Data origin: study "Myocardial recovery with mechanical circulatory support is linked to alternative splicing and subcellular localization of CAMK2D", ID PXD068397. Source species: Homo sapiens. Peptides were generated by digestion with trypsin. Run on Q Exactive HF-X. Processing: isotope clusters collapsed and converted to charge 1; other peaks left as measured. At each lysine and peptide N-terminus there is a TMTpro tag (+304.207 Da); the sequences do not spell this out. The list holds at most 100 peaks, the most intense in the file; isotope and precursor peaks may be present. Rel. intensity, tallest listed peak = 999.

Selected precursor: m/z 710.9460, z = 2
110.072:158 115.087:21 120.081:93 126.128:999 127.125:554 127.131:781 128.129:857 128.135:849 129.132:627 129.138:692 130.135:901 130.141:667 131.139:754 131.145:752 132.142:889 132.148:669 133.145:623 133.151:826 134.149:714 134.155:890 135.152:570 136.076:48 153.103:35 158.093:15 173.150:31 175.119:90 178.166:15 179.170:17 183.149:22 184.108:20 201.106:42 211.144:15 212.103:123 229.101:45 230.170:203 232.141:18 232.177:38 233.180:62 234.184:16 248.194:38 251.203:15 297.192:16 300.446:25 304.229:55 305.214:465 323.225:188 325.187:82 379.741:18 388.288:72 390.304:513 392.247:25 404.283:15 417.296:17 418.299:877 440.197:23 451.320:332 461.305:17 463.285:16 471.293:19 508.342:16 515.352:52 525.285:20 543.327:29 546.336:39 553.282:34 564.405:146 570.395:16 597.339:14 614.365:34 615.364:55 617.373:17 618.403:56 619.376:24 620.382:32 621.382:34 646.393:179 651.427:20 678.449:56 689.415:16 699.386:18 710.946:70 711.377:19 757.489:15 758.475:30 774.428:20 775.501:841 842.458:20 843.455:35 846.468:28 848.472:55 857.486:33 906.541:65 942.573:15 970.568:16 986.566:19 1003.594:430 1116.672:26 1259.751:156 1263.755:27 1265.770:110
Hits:
1. LPMPNLK, 99%
Formula: C53[13C]14H115N11[15N]4O15S | Precursor mass error: +0.4 ppm | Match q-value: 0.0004 | Protein: Methanethiol oxidase (SELENBP1, Q13228) | Position in protein: 63-69 | Organism: Homo sapiens | Order not shown by the fragments: none
Peak identities:
  126.128 reporter ion
  130.135 reporter ion
  134.155 reporter ion
  132.142 reporter ion
  418.299 b1
  128.129 reporter ion
  128.135 reporter ion
  775.501 y4
  133.151 reporter ion
  127.131 reporter ion
  131.139 reporter ion
  131.145 reporter ion
  134.149 reporter ion
  129.138 reporter ion
  132.148 reporter ion
  130.141 reporter ion
  129.132 reporter ion
  133.145 reporter ion
  135.152 reporter ion
  127.125 reporter ion
  390.304 a1
  305.214 whole tag
  1003.594 y6
  451.320 y1
  646.393 b3
  564.405 y2
  212.103 int PN
  325.187 int PNL
  710.946 precursor^2+
  906.541 y5
  678.449 y3
  618.403 a3
  515.352 b2
  229.101 int PM
  201.106 int PM-28
  553.282 int PMPNL
  857.486 b5
  758.475 y4-17
  440.197 int PMPN
  184.108 int PN-28
  986.566 y6-17
  379.741 y4-17^2+
  970.568 b6
  757.489 y4-18
  942.573 a6